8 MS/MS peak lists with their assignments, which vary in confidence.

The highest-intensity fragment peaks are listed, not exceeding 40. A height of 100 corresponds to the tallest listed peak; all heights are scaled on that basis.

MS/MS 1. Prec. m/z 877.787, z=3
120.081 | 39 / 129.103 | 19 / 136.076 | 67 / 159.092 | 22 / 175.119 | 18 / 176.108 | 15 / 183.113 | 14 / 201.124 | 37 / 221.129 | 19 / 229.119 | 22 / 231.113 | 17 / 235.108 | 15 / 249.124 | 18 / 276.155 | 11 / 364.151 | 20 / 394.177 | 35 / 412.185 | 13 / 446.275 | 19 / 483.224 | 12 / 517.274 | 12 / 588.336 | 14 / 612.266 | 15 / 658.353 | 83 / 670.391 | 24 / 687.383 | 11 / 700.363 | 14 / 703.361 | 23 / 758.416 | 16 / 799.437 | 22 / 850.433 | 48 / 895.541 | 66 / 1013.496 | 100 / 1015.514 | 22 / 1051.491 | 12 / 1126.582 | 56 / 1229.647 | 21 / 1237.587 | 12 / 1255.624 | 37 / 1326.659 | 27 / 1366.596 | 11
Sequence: ERITDYLC[Carbamidomethyl]WEGPTIPKPVLEGR picked at isotope +2
Match confidence: high, 90%
Calculated monoisotopic mass: 2628.3370 Da | Share of listed intensity explained: 25% | Order not shown by the fragments: E1-C8, W9-I14, P15-K16, P17-G21
Annotation: 175.119 = y1; 670.391 = y6; 895.541 = y8; 1051.491 = b8; 1126.582 = b19-NH3++; 136.076 = Imm-Y; 159.092 = Imm-W

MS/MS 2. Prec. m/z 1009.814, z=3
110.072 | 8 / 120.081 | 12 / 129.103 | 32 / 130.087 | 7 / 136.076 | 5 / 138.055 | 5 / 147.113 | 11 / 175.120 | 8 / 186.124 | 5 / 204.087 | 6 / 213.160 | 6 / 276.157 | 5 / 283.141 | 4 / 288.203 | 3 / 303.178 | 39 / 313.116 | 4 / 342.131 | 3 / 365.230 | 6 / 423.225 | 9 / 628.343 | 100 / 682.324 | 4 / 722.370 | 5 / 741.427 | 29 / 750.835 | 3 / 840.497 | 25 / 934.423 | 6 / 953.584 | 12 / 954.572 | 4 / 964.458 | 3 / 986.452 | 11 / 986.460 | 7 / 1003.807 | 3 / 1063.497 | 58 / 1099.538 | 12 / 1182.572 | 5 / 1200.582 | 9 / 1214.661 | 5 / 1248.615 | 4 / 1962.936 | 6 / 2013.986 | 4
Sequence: KVHNEFC[Carbamidomethyl]AITLSFDDGKPEDEGLFEK picked at isotope +2
Match confidence: high, 90%
Calculated monoisotopic mass: 3024.4175 Da | Share of listed intensity explained: 42% | Order not shown by the fragments: K1-H3, N4-A8, L11-D14, G16-K17, P18-D20, E21-L23
Annotation: 147.113 = y1; 276.157 = y2; 423.225 = y3; 722.370 = y6; 1063.497 = y9; 1248.615 = y11; 682.324 = y12++; 365.230 = b3; 986.452 = b8; 1099.538 = b9; 1200.582 = b10; 1962.936 = b17; 129.103 = y1-H2O; 130.087 = y1-NH3; 1182.572 = b10-H2O; 342.131 = internal PED; 110.072 = Imm-H; 120.081 = Imm-F

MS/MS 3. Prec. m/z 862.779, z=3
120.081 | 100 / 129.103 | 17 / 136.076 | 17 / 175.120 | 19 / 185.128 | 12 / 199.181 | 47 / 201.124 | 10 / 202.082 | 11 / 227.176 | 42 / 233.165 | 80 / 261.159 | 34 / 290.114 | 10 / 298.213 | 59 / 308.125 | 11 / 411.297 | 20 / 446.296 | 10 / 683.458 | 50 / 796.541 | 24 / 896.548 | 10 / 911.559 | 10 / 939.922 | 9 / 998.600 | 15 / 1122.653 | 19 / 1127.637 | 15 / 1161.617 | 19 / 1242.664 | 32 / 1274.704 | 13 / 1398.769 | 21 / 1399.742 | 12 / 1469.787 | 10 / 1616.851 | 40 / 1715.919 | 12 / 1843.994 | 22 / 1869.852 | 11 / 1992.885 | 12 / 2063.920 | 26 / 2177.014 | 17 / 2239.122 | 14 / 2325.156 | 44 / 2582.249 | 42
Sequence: FLSSGSYGAVFAGVDESDLPVAIKR picked at isotope +1
Match confidence: very high, 99%
Calculated monoisotopic mass: 2584.3173 Da | Share of listed intensity explained: 59% | Order not shown by the fragments: F1-L2, S3-Y7, G8-A9, G13-V14, P20-K24
Annotation: 175.120 = y1; 683.458 = y6; 796.541 = y7; 911.559 = y8; 998.600 = y9; 1127.637 = y10; 1242.664 = y11; 1398.769 = y13; 1469.787 = y14; 1616.851 = y15; 1715.919 = y16; 1843.994 = y18; 2325.156 = y23; 261.159 = b2; 233.165 = a2; 185.128 = internal AI; 201.124 = internal LS; 290.114 = internal GSY-H2O; 308.125 = internal GSY; 120.081 = Imm-F; 136.076 = Imm-Y

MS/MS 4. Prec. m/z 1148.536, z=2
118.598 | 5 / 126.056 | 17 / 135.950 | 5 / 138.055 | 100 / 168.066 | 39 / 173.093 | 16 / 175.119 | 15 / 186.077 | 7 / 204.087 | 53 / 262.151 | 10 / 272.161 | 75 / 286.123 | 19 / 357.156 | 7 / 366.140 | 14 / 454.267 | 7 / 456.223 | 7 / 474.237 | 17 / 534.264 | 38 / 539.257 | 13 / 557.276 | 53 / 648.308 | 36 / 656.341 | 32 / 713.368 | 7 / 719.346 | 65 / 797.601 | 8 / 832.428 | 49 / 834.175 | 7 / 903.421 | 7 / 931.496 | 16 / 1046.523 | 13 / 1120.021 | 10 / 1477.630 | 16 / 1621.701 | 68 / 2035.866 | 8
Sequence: TAVMATVGSGGSDDDVLANGSQSR picked at isotope +1
Match confidence: very high, 99%
Calculated monoisotopic mass: 2294.0445 Da | Share of listed intensity explained: 60% | Order not shown by the fragments: T1-A2, M4-A5, T6-V7, G8-D14, G20-Q22
Annotation: 175.119 = y1; 262.151 = y2; 534.264 = y5; 648.308 = y6; 719.346 = y7; 832.428 = y8; 931.496 = y9; 1046.523 = y10; 1621.701 = y17; 173.093 = b2; 272.161 = b3; 474.237 = b5; 456.223 = b5-H2O; 557.276 = b6-H2O; 656.341 = b7-H2O; 713.368 = b8-H2O

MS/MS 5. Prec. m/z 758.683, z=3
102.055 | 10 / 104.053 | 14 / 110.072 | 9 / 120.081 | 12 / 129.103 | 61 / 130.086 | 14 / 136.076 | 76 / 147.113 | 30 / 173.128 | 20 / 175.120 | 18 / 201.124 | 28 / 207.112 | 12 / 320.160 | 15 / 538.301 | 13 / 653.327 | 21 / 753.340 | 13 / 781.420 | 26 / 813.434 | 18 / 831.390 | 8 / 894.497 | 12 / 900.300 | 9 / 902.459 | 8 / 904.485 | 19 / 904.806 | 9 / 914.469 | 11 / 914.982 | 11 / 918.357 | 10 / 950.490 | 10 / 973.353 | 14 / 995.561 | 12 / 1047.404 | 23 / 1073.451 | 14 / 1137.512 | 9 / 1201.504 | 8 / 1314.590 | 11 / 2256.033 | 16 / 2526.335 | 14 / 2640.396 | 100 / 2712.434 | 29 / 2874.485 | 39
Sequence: FH[Carbamidomethyl]SSESGEEMTTLKDYVTR
Match confidence: very low, 30%
Close rivals: anything else (moderate, 70%)
Annotation: 175.120 = y1; 538.301 = y4; 653.327 = y5; 781.420 = y6; 894.497 = y7; 995.561 = y8; 918.357 = b8; 1047.404 = b9; 102.055 = Imm-E; 104.053 = Imm-M; 110.072 = Imm-H; 120.081 = Imm-F; 136.076 = Imm-Y

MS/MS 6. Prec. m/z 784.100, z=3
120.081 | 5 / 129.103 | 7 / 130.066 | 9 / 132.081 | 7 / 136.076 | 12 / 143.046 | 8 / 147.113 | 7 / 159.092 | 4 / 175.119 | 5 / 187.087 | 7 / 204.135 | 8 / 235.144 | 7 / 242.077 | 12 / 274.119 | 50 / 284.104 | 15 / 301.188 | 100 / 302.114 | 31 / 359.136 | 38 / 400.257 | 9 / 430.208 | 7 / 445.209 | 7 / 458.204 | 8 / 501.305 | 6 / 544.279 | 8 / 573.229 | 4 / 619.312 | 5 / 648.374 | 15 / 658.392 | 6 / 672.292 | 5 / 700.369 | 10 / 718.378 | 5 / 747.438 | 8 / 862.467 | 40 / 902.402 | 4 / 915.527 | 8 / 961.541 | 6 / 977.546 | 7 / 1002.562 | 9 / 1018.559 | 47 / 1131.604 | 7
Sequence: HLKEEVQLLQESGSIVADVVR picked at isotope +1
Match confidence: high, 90%
Calculated monoisotopic mass: 2348.2700 Da | Share of listed intensity explained: 8% | Order not shown by the fragments: H1-L8, L9-Q10, G13-I15, V16-V20
Annotation: 175.119 = y1; 658.392 = y6; 915.527 = y9; 1002.562 = y10; 1131.604 = y11; 977.546 = b8

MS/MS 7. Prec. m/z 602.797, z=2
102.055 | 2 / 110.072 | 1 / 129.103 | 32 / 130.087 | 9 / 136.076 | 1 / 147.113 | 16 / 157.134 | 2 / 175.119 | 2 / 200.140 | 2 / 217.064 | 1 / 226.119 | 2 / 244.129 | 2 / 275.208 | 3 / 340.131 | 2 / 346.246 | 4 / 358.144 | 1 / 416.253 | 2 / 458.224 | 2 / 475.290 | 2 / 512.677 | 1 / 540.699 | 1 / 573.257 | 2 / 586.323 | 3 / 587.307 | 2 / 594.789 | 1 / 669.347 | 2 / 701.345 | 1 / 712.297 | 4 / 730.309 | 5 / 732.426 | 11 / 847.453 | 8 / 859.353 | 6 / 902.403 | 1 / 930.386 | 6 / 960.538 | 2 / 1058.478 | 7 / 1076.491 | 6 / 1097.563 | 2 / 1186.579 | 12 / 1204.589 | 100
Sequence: C[Pyro-carbamidomethyl]TLDKEEAKK
Match confidence: moderate, 75%
Close rivals: anything else (very low, 25%)
Annotation: 147.113 = y1; 275.208 = y2; 346.246 = y3; 475.290 = y4; 732.426 = y6; 847.453 = y7; 960.538 = y8; 358.144 = b3; 730.309 = b6; 859.353 = b7; 930.386 = b8; 1058.478 = b9; 129.103 = y1-H2O; 130.087 = y1-NH3; 586.323 = y5-H2O; 587.307 = y5-NH3; 340.131 = b3-H2O; 712.297 = b6-H2O; 217.064 = a2; 1204.589 = precursor; 458.224 = internal KEEA; 102.055 = Imm-E

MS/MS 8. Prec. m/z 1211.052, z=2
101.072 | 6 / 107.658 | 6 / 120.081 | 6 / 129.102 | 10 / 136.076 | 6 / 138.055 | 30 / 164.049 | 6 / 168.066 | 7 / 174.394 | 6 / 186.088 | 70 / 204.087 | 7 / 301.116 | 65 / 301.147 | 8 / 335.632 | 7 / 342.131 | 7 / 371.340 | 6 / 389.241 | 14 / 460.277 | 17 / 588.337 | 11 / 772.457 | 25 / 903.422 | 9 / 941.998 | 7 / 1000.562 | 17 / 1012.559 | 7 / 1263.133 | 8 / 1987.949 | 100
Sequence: NADMPEDM[Oxidation]QSDAVEVALQALEK picked at isotope +1
Match confidence: moderate, 75%
Close rivals: NADM[Oxidation]PEDMQSDAVEVALQALEK picked at isotope +1 (very low, 15%)
These differ only in where the modification sits.
Annotation for the leading candidate: 389.241 = y3; 460.277 = y4; 588.337 = y5; 772.457 = y7; 1000.562 = y9; 186.088 = b2; 301.116 = b3; 129.102 = y1-H2O; 342.131 = internal PED; 101.072 = Imm-Q

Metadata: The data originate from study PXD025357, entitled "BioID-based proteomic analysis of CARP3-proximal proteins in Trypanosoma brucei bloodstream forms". The sample derives from Trypanosoma brucei. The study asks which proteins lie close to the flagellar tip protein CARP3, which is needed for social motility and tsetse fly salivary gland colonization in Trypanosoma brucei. Protease: trypsin. Acquired on Q Exactive. Multiply charged fragments may be listed at their singly charged m/z, since the data were charge-deconvoluted.